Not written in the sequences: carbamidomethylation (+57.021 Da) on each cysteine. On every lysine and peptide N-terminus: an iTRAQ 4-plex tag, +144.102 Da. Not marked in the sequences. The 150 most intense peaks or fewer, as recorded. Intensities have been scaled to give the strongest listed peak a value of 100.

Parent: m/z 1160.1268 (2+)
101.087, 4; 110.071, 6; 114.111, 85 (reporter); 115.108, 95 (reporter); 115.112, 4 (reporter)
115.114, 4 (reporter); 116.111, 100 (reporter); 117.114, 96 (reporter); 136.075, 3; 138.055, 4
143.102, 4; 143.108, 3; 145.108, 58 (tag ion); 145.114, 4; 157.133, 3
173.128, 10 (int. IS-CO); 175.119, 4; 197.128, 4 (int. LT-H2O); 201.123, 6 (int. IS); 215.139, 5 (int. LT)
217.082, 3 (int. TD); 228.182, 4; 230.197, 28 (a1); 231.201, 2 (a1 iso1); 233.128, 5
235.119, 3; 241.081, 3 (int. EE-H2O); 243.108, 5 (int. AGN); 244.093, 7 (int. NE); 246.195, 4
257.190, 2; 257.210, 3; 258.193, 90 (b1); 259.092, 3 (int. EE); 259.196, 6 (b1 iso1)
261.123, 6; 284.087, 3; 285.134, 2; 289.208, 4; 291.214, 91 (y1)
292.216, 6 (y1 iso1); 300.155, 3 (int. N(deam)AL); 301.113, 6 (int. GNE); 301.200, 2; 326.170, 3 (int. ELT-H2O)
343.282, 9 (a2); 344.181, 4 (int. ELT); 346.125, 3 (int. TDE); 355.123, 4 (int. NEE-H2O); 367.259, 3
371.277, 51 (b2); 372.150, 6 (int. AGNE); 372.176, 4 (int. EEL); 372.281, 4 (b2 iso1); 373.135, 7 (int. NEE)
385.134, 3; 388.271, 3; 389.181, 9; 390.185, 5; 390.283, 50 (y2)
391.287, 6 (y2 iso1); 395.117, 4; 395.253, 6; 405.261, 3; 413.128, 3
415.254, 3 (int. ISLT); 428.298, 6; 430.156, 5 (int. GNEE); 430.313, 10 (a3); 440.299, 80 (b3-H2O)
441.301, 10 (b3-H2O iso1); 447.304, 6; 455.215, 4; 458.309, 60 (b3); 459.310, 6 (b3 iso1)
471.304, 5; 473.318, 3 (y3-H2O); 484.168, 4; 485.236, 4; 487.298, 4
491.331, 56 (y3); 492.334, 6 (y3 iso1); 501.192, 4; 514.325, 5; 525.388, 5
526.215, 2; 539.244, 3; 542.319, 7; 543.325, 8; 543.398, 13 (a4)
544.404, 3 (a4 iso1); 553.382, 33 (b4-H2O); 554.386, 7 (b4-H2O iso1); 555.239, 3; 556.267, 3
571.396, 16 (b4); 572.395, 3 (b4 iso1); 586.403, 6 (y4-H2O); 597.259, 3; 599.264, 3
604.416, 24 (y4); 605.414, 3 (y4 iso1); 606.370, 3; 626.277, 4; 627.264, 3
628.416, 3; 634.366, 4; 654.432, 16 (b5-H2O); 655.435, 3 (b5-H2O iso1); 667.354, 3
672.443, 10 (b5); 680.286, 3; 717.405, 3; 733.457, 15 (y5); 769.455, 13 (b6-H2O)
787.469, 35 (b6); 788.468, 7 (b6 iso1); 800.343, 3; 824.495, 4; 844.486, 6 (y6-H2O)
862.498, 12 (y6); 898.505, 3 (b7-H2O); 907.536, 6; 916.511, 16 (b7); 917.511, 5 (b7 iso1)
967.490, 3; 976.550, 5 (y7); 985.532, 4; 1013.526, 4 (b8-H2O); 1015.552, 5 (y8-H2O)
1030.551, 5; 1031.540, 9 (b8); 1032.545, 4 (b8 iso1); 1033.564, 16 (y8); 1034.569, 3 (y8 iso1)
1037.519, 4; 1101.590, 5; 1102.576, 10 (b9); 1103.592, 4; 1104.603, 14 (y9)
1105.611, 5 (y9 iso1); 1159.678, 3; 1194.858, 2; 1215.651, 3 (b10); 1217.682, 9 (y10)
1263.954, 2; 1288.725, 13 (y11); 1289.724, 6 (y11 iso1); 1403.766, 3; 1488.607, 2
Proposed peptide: LISLTDEN(deam)ALAGNEELTVK (98%)
Modified residues: deamidation on N8
Molecular formula: C95[13C]6H171N23[15N]2O36
Calculated monoisotopic mass: 2318.2461 Da
Mass error: -3.0 ppm
Intensity explained: 85%
Backbone bonds with an ion: 18 of 18
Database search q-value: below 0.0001
From protein: Endoplasmin (Hsp90b1, P08113)

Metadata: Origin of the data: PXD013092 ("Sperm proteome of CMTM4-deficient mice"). Sample species: Mus musculus. The sample: material: sperm; itraq mix: Cmtm4 knockout and wild type. The protease used was trypsin. The mass spectrometer was Q Exactive.